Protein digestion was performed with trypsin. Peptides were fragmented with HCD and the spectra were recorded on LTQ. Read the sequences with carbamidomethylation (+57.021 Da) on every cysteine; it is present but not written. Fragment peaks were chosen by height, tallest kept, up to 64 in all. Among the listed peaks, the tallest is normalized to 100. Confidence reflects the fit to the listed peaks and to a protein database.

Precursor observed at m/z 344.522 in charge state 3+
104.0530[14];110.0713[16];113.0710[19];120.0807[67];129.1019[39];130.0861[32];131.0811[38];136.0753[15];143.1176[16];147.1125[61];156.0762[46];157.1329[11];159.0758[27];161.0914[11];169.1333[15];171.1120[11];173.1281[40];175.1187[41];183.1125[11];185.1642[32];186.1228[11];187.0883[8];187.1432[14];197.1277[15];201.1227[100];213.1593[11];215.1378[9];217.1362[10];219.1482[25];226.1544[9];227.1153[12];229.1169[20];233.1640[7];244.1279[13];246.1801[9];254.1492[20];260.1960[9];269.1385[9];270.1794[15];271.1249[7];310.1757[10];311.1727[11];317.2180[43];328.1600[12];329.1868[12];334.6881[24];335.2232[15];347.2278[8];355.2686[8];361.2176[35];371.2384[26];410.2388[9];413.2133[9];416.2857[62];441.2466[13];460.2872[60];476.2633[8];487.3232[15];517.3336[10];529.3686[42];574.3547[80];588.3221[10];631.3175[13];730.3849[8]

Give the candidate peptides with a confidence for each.
TSIVFAHEK (98%)

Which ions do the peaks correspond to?
110.0713 = imm(H), 120.0807 = imm(F), 129.1019 = y1-H2O, 130.0861 = y1-NH3, 147.1125 = y1, 161.0914 = a2, 413.2133 = y3, 631.3175 = y5, 730.3849 = y6

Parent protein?
Arogenate dehydratase 3, chloroplastic (ADT3, Q9ZUY3), residues 312 to 320; number of other genes with the same peptide: 4.

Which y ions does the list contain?
y1, y3, y5 and y6.

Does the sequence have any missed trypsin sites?
Zero missed sites.

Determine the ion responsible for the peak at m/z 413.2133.
m/z 413.2133 = y3; the last 3 residues (HEK), charge 1+.